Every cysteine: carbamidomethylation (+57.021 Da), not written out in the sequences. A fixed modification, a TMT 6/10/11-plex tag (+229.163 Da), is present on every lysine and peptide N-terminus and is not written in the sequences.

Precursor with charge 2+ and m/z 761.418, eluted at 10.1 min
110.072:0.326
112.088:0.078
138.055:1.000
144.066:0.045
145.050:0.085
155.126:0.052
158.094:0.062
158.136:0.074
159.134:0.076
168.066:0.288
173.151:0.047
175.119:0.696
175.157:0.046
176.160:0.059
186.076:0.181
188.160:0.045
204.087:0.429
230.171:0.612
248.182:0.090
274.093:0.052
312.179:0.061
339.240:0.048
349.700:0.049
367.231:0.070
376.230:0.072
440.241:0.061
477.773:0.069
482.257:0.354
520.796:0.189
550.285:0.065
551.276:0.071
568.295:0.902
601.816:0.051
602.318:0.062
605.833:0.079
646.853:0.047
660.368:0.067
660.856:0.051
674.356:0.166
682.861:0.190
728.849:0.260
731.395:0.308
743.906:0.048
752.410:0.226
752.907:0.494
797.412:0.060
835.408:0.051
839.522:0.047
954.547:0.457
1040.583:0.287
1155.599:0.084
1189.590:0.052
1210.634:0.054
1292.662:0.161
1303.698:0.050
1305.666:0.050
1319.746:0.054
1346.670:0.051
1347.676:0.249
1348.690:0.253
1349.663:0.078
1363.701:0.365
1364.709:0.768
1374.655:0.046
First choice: HDKDQQHR (high, 99%)
Mods: only the fixed ones
Elemental formula: C58[13C]8H106N20[15N]2O19
Explained intensity: 47%
Organism: Homo sapiens
Precursor neutral mass: 1520.821 Da
Order not shown by the fragments: none
Fragment matches: Imm-H 110.072, Imm-R-NH3 112.088, y_1-NH3 158.094, y_1 175.119, cleaved tag 230.171, y_2 312.179, a_1 339.240, b_1 367.231, y_3 440.241, b_4++ 477.773, b_2 482.257, y_6++ 520.796, y_4-H2O 550.285, y_4-NH3 551.276, y_4 568.295, b_6++ 605.833, b_7++ 674.356, precursor-H2O++ 752.410, precursor-NH3++ 752.907, b_3 839.522, b_4 954.547, y_6 1040.583, y_7 1155.599

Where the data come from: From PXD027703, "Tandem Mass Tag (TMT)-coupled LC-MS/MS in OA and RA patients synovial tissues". Organism(s): Homo sapiens. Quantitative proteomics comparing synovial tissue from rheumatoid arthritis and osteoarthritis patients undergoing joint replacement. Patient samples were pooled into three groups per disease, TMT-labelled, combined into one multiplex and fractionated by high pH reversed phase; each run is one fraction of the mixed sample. The sample: run type: fraction series; material: synovial tissue; mixed groups: rheumatoid arthritis pools and osteoarthritis pools; extract: high pH reversed-phase peptide fraction. Digestion was done with trypsin. Acquisition: HCD on Q Exactive.